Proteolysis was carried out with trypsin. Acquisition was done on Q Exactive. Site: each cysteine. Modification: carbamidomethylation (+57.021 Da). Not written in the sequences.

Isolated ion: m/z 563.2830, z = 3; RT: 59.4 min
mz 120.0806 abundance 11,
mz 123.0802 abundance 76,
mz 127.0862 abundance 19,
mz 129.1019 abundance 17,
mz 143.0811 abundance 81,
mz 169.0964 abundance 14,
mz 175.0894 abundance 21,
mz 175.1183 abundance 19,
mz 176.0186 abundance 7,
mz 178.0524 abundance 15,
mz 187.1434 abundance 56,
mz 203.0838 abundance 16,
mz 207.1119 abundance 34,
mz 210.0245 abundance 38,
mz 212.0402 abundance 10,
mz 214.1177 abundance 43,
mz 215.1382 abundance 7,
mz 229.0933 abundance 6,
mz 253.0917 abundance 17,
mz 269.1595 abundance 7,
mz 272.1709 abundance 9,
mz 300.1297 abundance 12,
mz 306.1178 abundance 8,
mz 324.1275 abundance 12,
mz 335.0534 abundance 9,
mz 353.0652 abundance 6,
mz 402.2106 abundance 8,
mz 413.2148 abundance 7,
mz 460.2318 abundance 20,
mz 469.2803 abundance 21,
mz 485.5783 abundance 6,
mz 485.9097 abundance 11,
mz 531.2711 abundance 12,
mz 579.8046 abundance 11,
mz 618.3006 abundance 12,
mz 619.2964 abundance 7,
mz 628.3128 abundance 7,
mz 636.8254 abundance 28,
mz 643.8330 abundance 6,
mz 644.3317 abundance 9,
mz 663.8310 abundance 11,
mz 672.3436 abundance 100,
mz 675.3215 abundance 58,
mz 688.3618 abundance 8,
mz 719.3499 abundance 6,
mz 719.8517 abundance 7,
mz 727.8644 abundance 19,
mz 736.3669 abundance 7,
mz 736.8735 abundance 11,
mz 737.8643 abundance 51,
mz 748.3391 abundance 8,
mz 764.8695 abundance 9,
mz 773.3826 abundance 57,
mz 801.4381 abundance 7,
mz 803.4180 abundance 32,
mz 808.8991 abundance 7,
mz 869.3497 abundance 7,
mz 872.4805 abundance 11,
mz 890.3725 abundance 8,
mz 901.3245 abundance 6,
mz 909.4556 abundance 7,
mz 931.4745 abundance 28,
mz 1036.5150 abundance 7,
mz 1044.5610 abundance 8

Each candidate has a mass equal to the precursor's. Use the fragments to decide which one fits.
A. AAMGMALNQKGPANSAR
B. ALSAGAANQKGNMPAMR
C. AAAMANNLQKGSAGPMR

C. Series b and y, matched ions: 5 for A, 2 for B and 17 for C.

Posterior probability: 0.99
Interpreted peaks: y1 (175.1183), y4 (460.2318), y5 (531.2711), y6 (618.3006), y7 (675.3215), y8 (803.4180), y8 2+ (402.2106), y9 (931.4745), y10 (1044.5610), y11 2+ (579.8046), y12 2+ (636.8254), y13 2+ (672.3436), y14 2+ (737.8643), y15 2+ (773.3826), y16 2+ (808.8991), b2 (143.0811), b3 (214.1177), y12-NH3 2+ (628.3128), y13-NH3 2+ (663.8310), y15-NH3 2+ (764.8695), int. AM-CO (175.0894), int. AM (203.0838), int. NN (229.0933), int. ANN (300.1297), int. ANNL (413.2148)